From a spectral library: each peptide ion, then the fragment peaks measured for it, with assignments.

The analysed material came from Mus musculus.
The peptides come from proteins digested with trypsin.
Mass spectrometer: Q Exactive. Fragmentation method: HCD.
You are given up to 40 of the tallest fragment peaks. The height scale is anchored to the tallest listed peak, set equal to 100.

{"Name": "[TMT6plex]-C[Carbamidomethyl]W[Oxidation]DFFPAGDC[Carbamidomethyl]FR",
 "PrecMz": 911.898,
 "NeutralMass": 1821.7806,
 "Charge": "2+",
 "MZ": [110.072, 112.087, 116.071, 120.081, 133.043, 136.076, 158.093, 173.150, 175.119, 176.160, 183.149, 186.153, 188.160, 230.170, 280.112, 288.203, 299.192, 301.244, 329.239, 341.146, 362.206, 376.276, 390.201, 428.308, 482.219, 488.284, 557.351, 586.307, 592.274, 604.293, 644.382, 707.303, 822.357, 854.372, 879.977, 880.478, 973.445, 1001.439, 1116.492, 1490.615],
 "i": [6, 4, 5, 27, 5, 12, 10, 5, 31, 6, 6, 8, 14, 100, 7, 27, 6, 20, 23, 9, 19, 8, 18, 12, 41, 23, 10, 6, 5, 8, 7, 34, 13, 11, 15, 22, 5, 7, 13, 5],
 "ann": ["", "immonium R-NH3", "", "immonium F", "immonium C(cam)", "", "y1-NH3", "", "y1", "", "", "", "", "cleaved tag", "", "", "", "", "", "internal PAGD", "a1", "", "b1", "", "y3", "", "", "", "b2", "", "", "b3", "y7", "b4", "", "", "a5", "b5", "y9", ""]}
Confidence: good, 90%

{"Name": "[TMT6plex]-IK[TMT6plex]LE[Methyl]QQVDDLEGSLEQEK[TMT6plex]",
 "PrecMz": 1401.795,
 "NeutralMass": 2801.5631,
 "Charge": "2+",
 "MZ": [110.072, 138.055, 153.757, 167.034, 169.134, 186.076, 186.153, 188.160, 204.087, 230.171, 241.081, 274.093, 279.626, 306.606, 343.254, 376.276, 401.742, 421.400, 487.309, 505.318, 527.554, 616.354, 633.376, 634.380, 657.408, 672.518, 700.514, 762.419, 785.591, 813.596, 842.628, 876.602, 956.660, 1017.541, 1084.712, 1261.683, 1376.719, 1426.876, 1543.896, 2842.908],
 "i": [6, 4, 3, 4, 3, 6, 4, 6, 4, 100, 3, 7, 3, 3, 11, 28, 3, 3, 4, 5, 3, 6, 6, 6, 3, 5, 27, 11, 9, 4, 3, 3, 6, 4, 4, 4, 4, 7, 5, 5],
 "ann": ["", "", "", "", "", "", "", "", "", "cleaved tag", "", "", "", "", "b1", "y1", "", "", "y2-H2O", "y2", "", "y3-NH3", "y3", "", "", "a2", "b2", "y4", "", "b3", "", "", "b4", "", "b5", "y9", "y10", "b8", "", ""]}
Confidence: good, 90%